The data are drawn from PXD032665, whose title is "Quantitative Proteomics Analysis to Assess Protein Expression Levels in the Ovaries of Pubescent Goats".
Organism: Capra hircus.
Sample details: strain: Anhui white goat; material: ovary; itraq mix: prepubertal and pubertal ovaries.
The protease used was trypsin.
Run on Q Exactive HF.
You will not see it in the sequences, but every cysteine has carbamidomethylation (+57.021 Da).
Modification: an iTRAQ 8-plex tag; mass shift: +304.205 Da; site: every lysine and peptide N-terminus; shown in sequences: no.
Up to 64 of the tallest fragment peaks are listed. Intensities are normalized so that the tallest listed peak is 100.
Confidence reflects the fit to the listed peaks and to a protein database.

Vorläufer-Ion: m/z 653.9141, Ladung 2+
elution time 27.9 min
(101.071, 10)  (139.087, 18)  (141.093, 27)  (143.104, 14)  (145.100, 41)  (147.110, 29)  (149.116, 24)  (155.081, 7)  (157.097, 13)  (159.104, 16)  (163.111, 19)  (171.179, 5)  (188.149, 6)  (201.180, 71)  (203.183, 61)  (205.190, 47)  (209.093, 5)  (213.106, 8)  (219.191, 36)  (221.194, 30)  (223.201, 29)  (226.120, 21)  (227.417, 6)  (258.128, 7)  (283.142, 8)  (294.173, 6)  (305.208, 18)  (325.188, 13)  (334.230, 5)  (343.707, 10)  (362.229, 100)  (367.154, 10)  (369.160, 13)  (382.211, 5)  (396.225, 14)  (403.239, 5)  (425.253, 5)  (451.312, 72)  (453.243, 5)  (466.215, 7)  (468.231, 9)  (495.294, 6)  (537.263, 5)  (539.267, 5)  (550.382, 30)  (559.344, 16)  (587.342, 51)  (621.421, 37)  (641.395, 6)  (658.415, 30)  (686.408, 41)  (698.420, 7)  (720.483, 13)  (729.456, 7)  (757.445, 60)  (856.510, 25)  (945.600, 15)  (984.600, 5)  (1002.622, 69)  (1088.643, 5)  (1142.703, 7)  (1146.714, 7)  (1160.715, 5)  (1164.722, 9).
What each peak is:
- 451.312: y1 +K
- 550.382: y2 +V
- 621.421: y3 +A
- 720.483: y4 +V
- 945.600: y6 +PQ
- 362.229: b1 +G
- 587.342: b3 +PQ
- 686.408: b4 +V
- 757.445: b5 +A
- 856.510: b6 +V
- 334.230: a1
- 559.344: a3
- 658.415: a4
- 101.071: imm Q
- 305.208: tag ion
Candidate: GPQVAVK (near certain, 98%)
Modified residues: only the fixed ones
Chemical formula: C45[13C]14H103N15[15N]2O15
Monoisotopic mass: 1305.8230 Da
Mass error: -7.1 ppm
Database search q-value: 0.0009
From protein: AHNAK nucleoprotein (AHNAK, A0A452EQJ4)
Taxon: Capra hircus
Precursor neutral mass: 1305.814 Da
Residues the ladder does not order: P2-Q3